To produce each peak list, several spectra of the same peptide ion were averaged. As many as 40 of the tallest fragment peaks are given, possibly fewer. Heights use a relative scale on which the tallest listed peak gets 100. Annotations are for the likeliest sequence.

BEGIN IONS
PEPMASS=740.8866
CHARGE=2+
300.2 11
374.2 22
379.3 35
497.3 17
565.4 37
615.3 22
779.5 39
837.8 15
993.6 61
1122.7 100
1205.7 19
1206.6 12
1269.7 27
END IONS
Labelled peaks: y3 +LL(+6)K 379.3 | y5 +AD 565.4 | y7 +DV 779.5 | y9 +LT 993.6 | y9^2+ 497.3 | y10 +E 1122.7 | y11 +M(ox) 1269.7
Leading candidate: NPM(ox)ELTDVADLL(+6)K
Match confidence: very high
Molecular formula: C57[13C]6H107N15O23S
Intensity explained: 76%
Protein match: Aspartate--tRNA ligase (aspS, P21889)
Order taken from the database: N1-P2, L5-T6, D7-V8, A9-D10, L11-K13

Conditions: Species sampled: Escherichia coli. These are HCD spectra. Fragment masses are of low resolution, good to about 0.5 m/z.